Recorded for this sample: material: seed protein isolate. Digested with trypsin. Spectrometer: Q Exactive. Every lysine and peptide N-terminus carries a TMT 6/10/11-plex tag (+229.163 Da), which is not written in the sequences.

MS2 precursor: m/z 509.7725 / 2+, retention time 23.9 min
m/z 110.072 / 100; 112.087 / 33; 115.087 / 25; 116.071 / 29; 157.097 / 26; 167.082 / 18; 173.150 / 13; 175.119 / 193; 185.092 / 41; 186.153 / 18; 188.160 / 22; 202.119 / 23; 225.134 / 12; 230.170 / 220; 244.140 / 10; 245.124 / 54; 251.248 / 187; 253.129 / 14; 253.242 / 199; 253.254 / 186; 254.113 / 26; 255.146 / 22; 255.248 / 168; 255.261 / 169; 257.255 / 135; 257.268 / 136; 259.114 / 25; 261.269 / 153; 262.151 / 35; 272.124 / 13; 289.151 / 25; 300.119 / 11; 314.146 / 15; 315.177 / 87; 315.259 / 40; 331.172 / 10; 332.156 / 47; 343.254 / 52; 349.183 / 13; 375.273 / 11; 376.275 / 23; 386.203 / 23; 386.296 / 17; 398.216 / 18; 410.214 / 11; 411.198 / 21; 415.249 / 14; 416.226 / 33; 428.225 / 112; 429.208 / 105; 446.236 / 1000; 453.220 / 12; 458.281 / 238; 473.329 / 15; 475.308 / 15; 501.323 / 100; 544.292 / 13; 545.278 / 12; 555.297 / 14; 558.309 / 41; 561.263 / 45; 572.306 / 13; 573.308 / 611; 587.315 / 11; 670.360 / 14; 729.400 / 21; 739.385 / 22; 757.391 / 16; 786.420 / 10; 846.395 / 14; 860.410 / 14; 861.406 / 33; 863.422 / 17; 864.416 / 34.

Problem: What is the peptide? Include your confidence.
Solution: {"LDDPSSR": "99%"}

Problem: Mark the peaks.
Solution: {"y4": 446.236, "b3": 573.308, "b2": 458.281, "intact tag": 230.170, "y1": 175.119, "y4-H2O": 428.225, "y4-NH3": 429.208, "y2-NH3": 245.124, "b1": 343.254, "y3-NH3": 332.156, "y5": 561.263, "internal PS": 185.092, "a1": 315.259, "y2": 262.151, "Imm-R-NH3": 112.087, "internal PS-CO": 157.097, "internal PSS-H2O": 254.113, "b5-H2O": 739.385, "a5": 729.400, "internal PS-H2O": 167.082, "b5": 757.391, "b4": 670.360, "b3-H2O": 555.297, "y3": 349.183, "internal PSS": 272.124, "internal DPS": 300.119, "y3-H2O": 331.172, "y2-H2O": 244.140}

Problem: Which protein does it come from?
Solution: Uncharacterized protein (KIW84_058306, A0A9D5ANV8, Pisum sativum), residues 90 to 96.

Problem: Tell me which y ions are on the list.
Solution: y1, y2, y3, y4 and y5.